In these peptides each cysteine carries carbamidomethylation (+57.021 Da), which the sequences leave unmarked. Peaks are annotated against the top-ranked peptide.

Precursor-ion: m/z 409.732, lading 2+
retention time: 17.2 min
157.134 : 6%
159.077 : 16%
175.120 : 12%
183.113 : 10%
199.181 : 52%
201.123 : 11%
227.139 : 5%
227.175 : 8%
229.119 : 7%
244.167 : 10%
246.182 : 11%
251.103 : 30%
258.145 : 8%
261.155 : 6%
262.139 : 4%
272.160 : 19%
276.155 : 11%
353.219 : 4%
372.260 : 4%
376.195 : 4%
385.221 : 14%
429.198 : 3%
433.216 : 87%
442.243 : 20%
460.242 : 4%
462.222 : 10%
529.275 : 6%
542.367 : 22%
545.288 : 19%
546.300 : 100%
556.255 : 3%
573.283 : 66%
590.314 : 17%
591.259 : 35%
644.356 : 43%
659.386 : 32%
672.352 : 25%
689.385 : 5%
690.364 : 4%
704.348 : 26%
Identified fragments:
246.182  y2 +VK
385.221  b3 +RID
442.243  b4 +G
573.283  b5 +M
672.352  b6 +V
556.255  b5-17
545.288  a5
644.356  a6
Best match: RIDGMVK (75%) / SAIIGNSR picked at isotope +1 (10%)
More than one sequence is compatible with the scan.

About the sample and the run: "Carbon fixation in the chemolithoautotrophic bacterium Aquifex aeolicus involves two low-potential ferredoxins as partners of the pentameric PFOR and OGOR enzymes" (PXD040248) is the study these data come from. Biological source: Aquifex aeolicus. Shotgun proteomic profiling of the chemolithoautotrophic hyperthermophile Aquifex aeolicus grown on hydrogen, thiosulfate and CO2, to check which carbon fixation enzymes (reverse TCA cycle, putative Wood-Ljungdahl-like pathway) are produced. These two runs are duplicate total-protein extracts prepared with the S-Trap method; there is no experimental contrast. Conditions of this sample: strain: VF5; material: cells; medium: SME mineral medium with thiosulfate under H2/CO2; time: late exponential phase; extract: total protein extract (5% SDS), S-Trap digestion. enzyme=trypsin. Mass spectrometer: Q Exactive. Fragmentation method: HCD.